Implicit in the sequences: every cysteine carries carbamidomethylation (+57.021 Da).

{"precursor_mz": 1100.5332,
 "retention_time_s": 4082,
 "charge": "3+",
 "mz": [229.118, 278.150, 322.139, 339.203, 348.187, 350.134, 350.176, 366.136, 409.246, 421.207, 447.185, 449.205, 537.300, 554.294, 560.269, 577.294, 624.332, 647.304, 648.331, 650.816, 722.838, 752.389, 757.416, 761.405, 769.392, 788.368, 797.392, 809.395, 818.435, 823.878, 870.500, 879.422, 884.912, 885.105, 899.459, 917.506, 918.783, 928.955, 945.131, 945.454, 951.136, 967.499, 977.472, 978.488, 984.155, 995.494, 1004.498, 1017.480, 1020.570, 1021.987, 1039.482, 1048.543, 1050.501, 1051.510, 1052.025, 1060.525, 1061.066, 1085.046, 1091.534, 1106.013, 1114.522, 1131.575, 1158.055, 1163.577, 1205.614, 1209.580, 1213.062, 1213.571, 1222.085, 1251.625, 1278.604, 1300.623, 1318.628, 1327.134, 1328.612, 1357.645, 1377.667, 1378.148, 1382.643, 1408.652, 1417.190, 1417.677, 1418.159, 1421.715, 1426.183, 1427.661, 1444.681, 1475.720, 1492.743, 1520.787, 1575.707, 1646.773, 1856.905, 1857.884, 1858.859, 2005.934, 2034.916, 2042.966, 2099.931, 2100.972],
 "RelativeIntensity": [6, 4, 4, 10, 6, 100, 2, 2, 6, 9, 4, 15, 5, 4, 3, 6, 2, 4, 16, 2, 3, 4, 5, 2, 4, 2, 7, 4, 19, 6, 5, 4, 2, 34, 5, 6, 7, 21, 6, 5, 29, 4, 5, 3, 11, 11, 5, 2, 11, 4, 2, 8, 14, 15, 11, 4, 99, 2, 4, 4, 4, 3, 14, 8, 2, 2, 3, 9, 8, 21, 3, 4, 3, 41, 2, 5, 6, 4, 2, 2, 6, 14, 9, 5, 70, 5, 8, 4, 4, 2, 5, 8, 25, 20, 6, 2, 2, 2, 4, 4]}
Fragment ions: 348.19 -> y4, 577.29 -> y6, 648.33 -> y7, 761.41 -> y8, 818.44 -> y9, 917.51 -> y10, 1048.54 -> y11, 1163.58 -> y12, 1300.62 -> y13, 650.82 -> y13(2+), 1357.65 -> y14, 1444.68 -> y15, 722.84 -> y15(2+), 1575.71 -> y16, 788.37 -> y16(2+), 1646.77 -> y17, 823.88 -> y17(2+), 1856.91 -> y19, 928.96 -> y19(2+), 2042.97 -> y20, 1021.99 -> y20(2+), 1050.50 -> y21(2+), 1114.52 -> y22(2+), 1158.06 -> y23(2+), 1222.09 -> y24(2+), 1278.60 -> y25(2+), 1327.13 -> y26(2+), 1377.67 -> y27(2+), 1475.72 -> y29(2+), 984.16 -> y29(3+), 350.13 -> b3, 449.21 -> b4, 647.30 -> b6, 1426.18 -> b27(2+), 560.27 -> y6-NH3, 1427.66 -> y15-NH3, 1106.01 -> y22-NH3(2+), 1213.06 -> y24-H2O(2+), 1213.57 -> y24-NH3(2+), 1318.63 -> y26-NH3(2+), 967.50 -> b9-H2O, 1417.19 -> b27-H2O(2+), 1417.68 -> b27-NH3(2+), 322.14 -> a3, 421.21 -> a4, 229.12 -> internal EV, 339.20 -> internal PIQ, 409.25 -> internal PTPI, 537.30 -> internal PTPIQ, 554.29 -> internal PIQSQ, 624.33 -> internal PTPIQS
Proposed sequence: GYEVPTPIQSQGWPIAMSGHDMVGIAQTGSGK (99%)
Molecular formula: C144H223N39O46S2; Theoretical neutral mass: 3298.5751 Da; Intensity explained: 58%; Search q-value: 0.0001; Protein match: RNA helicase (PSYICH_LOCUS13022, A0A9P0GH16); Location: 154-185; Taxon: Psylliodes chrysocephalus; Neutral mass: 3298.578 Da

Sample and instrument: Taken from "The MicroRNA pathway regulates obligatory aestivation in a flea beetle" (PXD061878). Organism(s): Psylliodes chrysocephalus. Cleavage enzyme: trypsin. How were the spectra acquired? On Q Exactive, using HCD.